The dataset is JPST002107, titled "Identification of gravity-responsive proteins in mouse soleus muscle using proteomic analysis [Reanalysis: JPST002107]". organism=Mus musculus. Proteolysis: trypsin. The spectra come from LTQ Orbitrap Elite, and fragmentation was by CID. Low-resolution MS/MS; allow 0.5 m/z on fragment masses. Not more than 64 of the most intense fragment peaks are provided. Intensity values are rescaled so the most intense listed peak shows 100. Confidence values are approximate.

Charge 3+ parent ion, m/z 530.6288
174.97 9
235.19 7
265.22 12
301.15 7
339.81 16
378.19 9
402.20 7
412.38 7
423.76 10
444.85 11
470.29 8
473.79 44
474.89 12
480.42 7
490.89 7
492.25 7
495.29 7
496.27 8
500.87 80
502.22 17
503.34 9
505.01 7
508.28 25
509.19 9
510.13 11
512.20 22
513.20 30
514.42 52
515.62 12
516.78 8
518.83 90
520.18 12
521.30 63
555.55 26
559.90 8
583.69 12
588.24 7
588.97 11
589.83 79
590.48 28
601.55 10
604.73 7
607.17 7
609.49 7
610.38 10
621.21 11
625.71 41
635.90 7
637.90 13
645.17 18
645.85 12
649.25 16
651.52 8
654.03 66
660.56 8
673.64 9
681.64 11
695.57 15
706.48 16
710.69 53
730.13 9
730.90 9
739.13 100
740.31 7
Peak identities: y(1)+ at 174.97, y(4)++ at 265.22, y(6)++ at 378.19, y(8)++ at 508.28, y(9)++ at 589.83, y(10)++ at 654.03, y(11)++ at 710.69, y(12)++ at 739.13, b(4)+ at 412.38, b(6)+ at 706.48
Best match: LGLQYMELIPKER
Confidence in the match: almost certain
Other contenders: none in contention
Modified residues: none; Formula: C72H120N18O20S; Precursor mass error: -0.1 ppm; Matched intensity: 29%; Cleavages seen: 9 of 12; Protein: LIM and cysteine-rich domains protein 1 (Lmcd1, Q8VEE1); Species: Mus musculus; Observed mass: 1588.865 Da